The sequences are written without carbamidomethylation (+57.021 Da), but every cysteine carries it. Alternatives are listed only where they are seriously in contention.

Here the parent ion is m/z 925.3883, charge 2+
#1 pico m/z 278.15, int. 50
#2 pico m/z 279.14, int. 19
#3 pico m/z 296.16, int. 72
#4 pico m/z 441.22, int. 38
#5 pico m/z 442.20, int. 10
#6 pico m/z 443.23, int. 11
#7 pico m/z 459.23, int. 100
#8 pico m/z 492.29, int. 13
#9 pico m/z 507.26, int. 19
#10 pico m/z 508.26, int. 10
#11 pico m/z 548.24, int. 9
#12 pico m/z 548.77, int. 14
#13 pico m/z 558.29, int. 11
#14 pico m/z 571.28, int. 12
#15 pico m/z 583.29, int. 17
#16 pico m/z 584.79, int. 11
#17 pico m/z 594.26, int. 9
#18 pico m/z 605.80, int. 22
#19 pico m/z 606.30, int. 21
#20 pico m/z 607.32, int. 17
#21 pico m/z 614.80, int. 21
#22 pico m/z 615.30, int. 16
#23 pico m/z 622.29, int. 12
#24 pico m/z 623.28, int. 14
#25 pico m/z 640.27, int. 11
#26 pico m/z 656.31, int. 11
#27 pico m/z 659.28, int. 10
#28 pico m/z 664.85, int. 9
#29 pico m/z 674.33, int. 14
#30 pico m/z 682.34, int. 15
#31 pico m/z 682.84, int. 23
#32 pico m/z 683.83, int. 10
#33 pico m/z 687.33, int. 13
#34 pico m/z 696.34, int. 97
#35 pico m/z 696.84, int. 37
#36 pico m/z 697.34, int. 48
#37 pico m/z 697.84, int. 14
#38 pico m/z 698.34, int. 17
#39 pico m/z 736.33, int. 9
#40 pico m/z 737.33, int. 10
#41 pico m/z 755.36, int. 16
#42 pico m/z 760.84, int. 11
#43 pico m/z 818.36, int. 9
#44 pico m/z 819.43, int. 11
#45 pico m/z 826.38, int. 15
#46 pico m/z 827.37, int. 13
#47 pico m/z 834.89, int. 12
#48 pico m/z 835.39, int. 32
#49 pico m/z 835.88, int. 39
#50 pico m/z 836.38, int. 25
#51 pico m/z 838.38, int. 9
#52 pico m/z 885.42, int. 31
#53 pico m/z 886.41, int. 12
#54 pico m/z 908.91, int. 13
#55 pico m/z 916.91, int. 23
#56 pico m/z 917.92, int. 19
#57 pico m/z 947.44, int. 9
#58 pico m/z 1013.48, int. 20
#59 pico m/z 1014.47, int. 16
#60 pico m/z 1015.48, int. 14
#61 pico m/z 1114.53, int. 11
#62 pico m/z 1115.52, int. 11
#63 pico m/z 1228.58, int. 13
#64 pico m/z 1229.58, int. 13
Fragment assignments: 296.16 (y2) | 459.23 (y3) | 622.29 (y4) | 736.33 (y5) | 492.29 (b4) | 607.32 (b5) | 885.42 (b7) | 1013.48 (b8) | 1114.53 (b9) | 1228.58 (b10) | 696.34 (b11++) | 278.15 (y2-H2O) | 441.22 (y3-H2O) | 947.44 (y7-H2O) | 886.41 (b7 M+1) | 1014.47 (b8 M+1) | 1229.58 (b10 M+1)
Candidates: {"RATYDDYQTNYYNY": "99%"}
Modifications: none
Molecular formula: C83H108N20O29
Precursor error: +1.6 ppm
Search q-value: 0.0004
Protein match: Glucose-signaling factor 2 (GSF2, Q04697)
Residues: 253-266
Neutral mass: 1848.762 Da
Specificity: one end was not made by the enzyme
Residues the ladder does not order: R1-Y4, D6-Y7, N13-Y14

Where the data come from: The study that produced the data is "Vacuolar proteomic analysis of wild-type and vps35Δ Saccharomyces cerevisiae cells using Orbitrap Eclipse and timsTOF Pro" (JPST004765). The sample was taken from Saccharomyces cerevisiae. Label-free proteomics of vacuoles isolated from wild-type and vps35Δ (retromer-deficient) Saccharomyces cerevisiae BY4741 cells harvested at stationary phase. The aim is to identify retromer cargoes that accumulate on vacuoles when retromer fails and that promote vacuolar membrane curvature linked to lipid droplet degradation. The sample: strain: BY4741; material: isolated vacuoles; genotype: wild type; time: stationary phase. Peptides were generated by digestion with trypsin. Fragments were measured at unit resolution, so match them within 0.5 m/z.